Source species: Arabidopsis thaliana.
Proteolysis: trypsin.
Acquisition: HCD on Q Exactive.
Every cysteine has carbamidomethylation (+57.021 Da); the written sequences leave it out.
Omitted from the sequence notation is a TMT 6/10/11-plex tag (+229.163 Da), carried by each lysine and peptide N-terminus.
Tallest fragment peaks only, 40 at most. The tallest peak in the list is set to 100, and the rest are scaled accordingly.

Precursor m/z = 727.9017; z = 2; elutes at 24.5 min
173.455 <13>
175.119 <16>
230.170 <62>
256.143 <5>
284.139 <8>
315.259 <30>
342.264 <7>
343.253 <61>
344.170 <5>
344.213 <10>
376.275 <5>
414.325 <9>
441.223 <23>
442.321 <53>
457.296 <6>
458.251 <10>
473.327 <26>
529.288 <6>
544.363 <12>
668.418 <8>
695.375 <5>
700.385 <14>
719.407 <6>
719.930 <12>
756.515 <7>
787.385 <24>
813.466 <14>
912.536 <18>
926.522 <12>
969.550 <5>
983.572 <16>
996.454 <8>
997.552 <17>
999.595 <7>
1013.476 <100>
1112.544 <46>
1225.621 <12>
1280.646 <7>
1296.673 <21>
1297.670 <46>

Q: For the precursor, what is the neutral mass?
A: Using (m/z − 1.00728) × 2, the mass is 1453.789 Da.

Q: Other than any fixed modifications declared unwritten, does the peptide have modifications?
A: None to report.

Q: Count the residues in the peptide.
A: 11 residues long.

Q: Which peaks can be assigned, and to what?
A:
175.119 y1
230.170 intact tag
256.143 internal PW-CO
284.139 internal PW
315.259 a1
343.253 b1
344.170 y2-NH3
414.325 a2
441.223 y3-NH3
442.321 b2
458.251 y3
529.288 y4
668.418 b4
787.385 y7
926.522 b7
969.550 a8
996.454 y9-NH3
997.552 b8
1013.476 y9
1112.544 y10

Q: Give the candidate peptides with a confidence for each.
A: IVPEGNSAPWR (very high, 99%)
Further peaks fit a co-eluting peptide: NINELVAPK, charge 2, m/z 728.45; its peaks: y1 376.275, b2 457.296, y2 473.327, y3 544.363, b4 700.385, y5 756.515, b5 813.466, b6 912.536, b7 983.572